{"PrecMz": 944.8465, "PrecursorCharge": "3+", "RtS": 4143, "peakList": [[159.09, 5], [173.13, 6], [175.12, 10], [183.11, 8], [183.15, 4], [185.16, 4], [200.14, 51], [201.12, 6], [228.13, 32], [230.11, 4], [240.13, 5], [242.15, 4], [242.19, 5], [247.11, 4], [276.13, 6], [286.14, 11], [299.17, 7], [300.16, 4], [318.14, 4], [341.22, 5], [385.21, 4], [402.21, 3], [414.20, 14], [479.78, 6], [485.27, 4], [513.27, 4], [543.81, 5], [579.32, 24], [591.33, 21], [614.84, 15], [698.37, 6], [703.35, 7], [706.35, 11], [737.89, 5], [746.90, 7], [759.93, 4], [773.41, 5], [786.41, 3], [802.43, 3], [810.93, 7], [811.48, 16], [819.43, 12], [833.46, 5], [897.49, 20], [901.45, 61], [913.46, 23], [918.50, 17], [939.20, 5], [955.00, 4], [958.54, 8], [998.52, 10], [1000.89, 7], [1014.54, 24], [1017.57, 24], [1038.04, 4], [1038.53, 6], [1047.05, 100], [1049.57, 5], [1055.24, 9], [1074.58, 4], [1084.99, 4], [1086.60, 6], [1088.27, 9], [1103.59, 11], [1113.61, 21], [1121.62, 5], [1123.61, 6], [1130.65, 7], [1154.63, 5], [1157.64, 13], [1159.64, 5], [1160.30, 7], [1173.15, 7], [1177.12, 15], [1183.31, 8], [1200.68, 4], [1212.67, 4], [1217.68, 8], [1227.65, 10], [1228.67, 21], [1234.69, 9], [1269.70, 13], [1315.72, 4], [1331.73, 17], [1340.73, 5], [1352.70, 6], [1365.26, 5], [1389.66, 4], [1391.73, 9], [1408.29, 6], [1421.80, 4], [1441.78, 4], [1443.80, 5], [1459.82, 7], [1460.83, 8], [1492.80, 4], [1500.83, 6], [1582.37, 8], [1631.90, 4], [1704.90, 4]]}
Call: unassigned

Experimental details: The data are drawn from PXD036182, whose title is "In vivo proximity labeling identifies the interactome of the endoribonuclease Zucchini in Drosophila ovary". Sample source (organism): Drosophila melanogaster. Proteolytic enzyme: trypsin. Fragmentation by HCD; spectra measured on Orbitrap Eclipse.